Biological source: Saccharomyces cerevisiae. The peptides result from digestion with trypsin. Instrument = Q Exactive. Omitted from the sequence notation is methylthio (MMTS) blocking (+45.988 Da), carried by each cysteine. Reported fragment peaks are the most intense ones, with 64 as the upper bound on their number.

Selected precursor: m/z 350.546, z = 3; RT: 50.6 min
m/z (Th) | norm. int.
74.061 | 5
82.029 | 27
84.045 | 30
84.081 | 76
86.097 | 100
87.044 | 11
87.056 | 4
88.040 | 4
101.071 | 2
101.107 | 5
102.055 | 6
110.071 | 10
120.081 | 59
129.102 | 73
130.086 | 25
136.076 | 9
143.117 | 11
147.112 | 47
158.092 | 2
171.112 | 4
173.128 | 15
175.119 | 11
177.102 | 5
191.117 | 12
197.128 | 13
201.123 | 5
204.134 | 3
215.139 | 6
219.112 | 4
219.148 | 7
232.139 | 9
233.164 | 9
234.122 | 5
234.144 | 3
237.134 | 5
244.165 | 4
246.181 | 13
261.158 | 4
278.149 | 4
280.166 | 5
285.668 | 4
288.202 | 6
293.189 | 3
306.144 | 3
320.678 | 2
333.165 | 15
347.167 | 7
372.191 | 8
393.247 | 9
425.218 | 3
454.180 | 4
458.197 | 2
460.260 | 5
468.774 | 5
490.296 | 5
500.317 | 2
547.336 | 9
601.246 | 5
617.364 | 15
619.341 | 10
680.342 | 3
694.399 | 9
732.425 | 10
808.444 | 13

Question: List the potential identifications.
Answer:
1. IKNFFRPK, probability 0.98

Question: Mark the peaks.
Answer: imm(L/I) at 86.097, imm(K-NH3) at 84.081, y1-H2O at 129.102, imm(F) at 120.081, y1 at 147.112, y1-NH3 at 130.086, y6 at 808.444, y5+++ at 232.139, y5 at 694.399, y4 at 547.336, y1++ at 74.061, imm(K) at 101.107, y7++ at 468.774, y7-NH3++ at 460.260, y2 at 244.165, imm(N) at 87.056